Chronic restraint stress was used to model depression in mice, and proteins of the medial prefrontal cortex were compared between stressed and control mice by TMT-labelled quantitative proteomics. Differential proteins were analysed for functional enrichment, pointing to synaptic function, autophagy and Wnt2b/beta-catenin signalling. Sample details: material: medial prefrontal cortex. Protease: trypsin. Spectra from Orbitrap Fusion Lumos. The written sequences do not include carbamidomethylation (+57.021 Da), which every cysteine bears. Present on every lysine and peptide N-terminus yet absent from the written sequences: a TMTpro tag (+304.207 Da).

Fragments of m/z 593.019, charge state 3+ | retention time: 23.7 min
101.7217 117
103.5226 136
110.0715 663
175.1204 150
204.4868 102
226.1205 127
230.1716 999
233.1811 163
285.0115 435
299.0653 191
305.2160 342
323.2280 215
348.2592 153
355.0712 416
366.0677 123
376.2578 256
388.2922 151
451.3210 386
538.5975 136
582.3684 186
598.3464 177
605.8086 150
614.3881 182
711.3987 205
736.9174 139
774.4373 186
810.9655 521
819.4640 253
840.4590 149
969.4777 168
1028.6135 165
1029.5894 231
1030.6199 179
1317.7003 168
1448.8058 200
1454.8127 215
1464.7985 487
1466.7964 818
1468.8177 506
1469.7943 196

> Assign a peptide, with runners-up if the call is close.
AKEEEMK
Match probability: 99%
Alternatives: none

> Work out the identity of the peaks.
tag ion (305.2160), a1 (348.2592), b1 (376.2578), y1 (451.3210), y2 (582.3684), b5²⁺ (598.3464), y3 (711.3987), y4 (840.4590), y5 (969.4777)

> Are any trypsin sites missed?
After K2; 1 in total.

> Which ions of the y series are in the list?
y1, y2, y3, y4 and y5.